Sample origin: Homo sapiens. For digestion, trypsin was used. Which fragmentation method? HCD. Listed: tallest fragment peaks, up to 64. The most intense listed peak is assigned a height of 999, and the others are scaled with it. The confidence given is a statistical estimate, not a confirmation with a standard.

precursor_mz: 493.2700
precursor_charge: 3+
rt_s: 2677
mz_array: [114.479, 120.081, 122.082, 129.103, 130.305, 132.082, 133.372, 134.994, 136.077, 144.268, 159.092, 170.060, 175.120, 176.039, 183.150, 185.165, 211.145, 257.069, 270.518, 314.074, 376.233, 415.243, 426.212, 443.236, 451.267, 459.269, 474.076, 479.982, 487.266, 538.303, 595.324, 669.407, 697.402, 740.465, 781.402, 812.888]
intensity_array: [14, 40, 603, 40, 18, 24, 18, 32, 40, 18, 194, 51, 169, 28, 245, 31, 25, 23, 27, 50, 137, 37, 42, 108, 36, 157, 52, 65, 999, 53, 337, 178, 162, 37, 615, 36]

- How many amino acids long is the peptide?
  Peptide length = 12 residues.

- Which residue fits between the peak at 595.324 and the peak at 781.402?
  The separation is 186.078, consistent with tryptophan (W) at residue mass 186.079.

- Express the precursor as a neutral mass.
  Mass (neutral) 1476.788 Da, computed as (m/z − 1.00728) × 3.

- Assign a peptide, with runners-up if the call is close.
  RTTQPIWGSLYR
Confidence: 99%

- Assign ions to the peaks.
  - immonium Y, 136.077
- immonium W, 159.092
- y1, 175.120
- PI-CO internal, 183.150
- PI internal, 211.145
- y3, 451.267
- a4, 459.269
- b4, 487.266
- y4, 538.303
- y5, 595.324
- a6, 669.407
- b6, 697.402
- y6, 781.402

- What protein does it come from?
  Aspartate--tRNA ligase, mitochondrial (DARS2, Q6PI48), residues 20 to 31.